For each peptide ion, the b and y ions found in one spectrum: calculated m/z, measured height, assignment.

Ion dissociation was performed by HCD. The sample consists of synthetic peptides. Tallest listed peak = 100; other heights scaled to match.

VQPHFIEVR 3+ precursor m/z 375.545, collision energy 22
175.119 2 y(1)+
228.134 17 b(2)+
274.187 10 y(2)+
400.724 31 y(6)++
403.230 6 y(3)+
449.251 100 y(7)++
462.246 2 b(4)+
513.280 3 y(8)++
516.314 7 y(4)+
663.382 16 y(5)+
800.441 3 y(6)+

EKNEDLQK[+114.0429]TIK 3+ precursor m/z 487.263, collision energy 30
147.113 49 y(1)+
258.145 4 b(2)+
260.197 18 y(2)+
302.195 3 y(4)++
308.632 3 b(5)++
361.245 40 y(3)+
366.224 6 y(5)++
372.188 7 b(3)+
422.766 9 y(6)++
501.230 4 b(4)+
544.801 3 y(8)++
601.822 3 y(9)++
603.382 100 y(4)+
616.257 43 b(5)+
665.870 6 y(10)++
729.341 12 b(6)+
731.441 42 y(5)+
844.525 6 y(6)+
857.400 7 b(7)+
959.552 4 y(7)+
1088.595 3 y(8)+

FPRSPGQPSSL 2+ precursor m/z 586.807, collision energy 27
132.102 2 y(1)+
219.134 13 y(2)+
306.166 2 y(3)+
385.701 7 b(7)++
401.230 2 b(3)+
403.219 53 y(4)+
434.227 7 b(8)++
477.743 12 b(9)++
488.262 4 b(4)+
513.272 6 y(10)++
521.259 9 b(10)++
642.336 3 b(6)+
685.352 3 y(7)+
770.394 100 b(7)+
772.384 1 y(8)+
928.485 2 y(9)+
954.479 10 b(9)+
1025.537 2 y(10)+
1041.511 2 b(10)+

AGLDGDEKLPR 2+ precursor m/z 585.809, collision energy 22
175.119 22 y(1)+
242.150 48 b(3)+
272.172 100 y(2)+
357.177 55 b(4)+
385.256 28 y(3)+
407.725 50 y(7)++
414.198 14 b(5)+
465.238 59 y(8)++
513.351 32 y(4)+
521.780 81 y(9)++
529.225 30 b(6)+
550.291 60 y(10)++
642.393 44 y(5)+
658.268 12 b(7)+
786.363 21 b(8)+
814.442 89 y(7)+
899.447 67 b(9)+

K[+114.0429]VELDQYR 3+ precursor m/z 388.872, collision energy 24
175.119 83 y(1)+
338.182 44 y(2)+
342.214 38 b(2)+
466.241 56 y(3)+
471.256 66 b(3)+
581.268 100 y(4)+
694.352 57 y(5)+
699.367 10 b(5)+
823.394 26 y(6)+